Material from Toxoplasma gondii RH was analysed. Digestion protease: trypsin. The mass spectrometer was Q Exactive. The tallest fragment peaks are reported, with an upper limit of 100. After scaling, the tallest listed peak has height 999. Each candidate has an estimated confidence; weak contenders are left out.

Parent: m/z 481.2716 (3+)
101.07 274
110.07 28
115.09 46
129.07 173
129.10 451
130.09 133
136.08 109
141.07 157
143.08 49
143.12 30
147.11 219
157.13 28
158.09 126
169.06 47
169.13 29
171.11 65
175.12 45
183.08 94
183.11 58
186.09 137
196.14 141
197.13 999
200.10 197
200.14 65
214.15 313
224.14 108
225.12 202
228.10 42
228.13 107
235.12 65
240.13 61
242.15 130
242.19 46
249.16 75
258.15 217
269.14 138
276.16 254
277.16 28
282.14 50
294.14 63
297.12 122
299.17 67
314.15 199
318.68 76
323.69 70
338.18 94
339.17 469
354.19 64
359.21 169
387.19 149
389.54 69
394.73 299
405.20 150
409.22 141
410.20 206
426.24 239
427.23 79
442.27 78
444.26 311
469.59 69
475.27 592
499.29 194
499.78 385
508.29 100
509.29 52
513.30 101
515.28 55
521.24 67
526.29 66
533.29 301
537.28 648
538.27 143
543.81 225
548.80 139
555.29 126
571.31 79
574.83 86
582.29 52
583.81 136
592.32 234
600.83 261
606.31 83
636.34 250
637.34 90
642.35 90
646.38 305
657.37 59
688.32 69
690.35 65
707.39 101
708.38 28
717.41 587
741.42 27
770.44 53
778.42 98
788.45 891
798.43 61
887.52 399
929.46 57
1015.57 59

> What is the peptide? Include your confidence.
QLNAQVAALKEEK
Match confidence: secure, 99%
Other possibilities: nothing close

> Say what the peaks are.
- 788.45: y7
- 537.28: b5-H2O
- 475.27: prec-H2O+++
- 717.41: y6
- 339.17: b3-NH3
- 129.10: y1-H2O
- 887.52: y8
- 499.78: y9-NH3++
- 214.15: a2
- 444.26: y8++
- 646.38: y5
- 533.29: y4
- 394.73: y7++
- 101.07: a1
- 600.83: y11++
- 276.16: y2
- 636.34: b6-H2O
- 592.32: y11-NH3++
- 543.81: y10++
- 147.11: y1
- 258.15: y2-H2O
- 410.20: b4-NH3
- 225.12: b2-NH3
- 314.15: int. NAQ
- 200.10: int. AQ
- 499.29: y9-H2O++
- 359.21: y6++
- 405.20: y3
- 387.19: y3-H2O
- 409.22: b4-H2O
- 186.09: int. NA
- 130.09: y1-NH3
- 242.15: b2
- 158.09: int. NA-CO
- 555.29: b5
- 224.14: b2-H2O
- 228.13: int. LN
- 707.39: b7-H2O
- 508.29: y9++
- 778.42: b8-H2O
- 338.18: b3-H2O
- 574.83: b11-H2O++
- 427.23: b4
- 442.27: int. ALKE
- 323.69: y5++
- 299.17: int. LNA
- 171.11: int. VA
- 200.14: int. LN-CO
- 1015.57: y9
- 657.37: y12++
- 515.28: y4-H2O
- 770.44: y7-H2O
- 143.08: int. AA
- 115.09: int. AA-CO
- 242.19: int. LK
- 143.12: int. VA-CO